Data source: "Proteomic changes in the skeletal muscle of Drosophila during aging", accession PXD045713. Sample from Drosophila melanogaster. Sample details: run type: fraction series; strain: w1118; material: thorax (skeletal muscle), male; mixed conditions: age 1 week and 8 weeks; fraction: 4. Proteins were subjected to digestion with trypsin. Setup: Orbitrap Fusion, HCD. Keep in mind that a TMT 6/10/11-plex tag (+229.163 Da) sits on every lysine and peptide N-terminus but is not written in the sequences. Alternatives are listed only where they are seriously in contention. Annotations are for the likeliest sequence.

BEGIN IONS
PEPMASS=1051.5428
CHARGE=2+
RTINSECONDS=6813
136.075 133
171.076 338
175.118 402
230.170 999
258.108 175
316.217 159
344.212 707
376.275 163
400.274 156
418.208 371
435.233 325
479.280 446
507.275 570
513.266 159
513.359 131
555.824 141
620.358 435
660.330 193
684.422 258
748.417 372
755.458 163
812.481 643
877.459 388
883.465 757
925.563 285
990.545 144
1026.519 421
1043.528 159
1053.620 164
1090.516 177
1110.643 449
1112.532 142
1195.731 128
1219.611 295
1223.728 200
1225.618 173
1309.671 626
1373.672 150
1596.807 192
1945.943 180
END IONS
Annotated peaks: 175.118 y1+ +R, 435.233 y3+ +PY, 883.465 y7+, 1112.532 y9+ +ND, 1225.618 y10+ +L, 344.212 b1+ +N, 507.275 b2+ +Y, 620.358 b3+ +L, 748.417 b4+ +Q, 877.459 b5+ +E, 990.545 b6+ +L, 1219.611 b8+ +ND, 418.208 y3-NH3+, 316.217 a1+, 479.280 a2+, 258.108 internal QE, 136.075 imm. Y, 230.170 cleaved tag
Interpretation: NYLQELNDYLATPYR
Reliability: confident, 99%
Modified residues: only the fixed ones; Elemental formula: C93[13C]4H145N22[15N]O29; Monoisotopic mass: 2101.0683 Da; Precursor mass error: +1.3 ppm; Share of listed intensity explained: 56%; Bond coverage: 9 of 14; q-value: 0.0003; Protein's organism: Drosophila melanogaster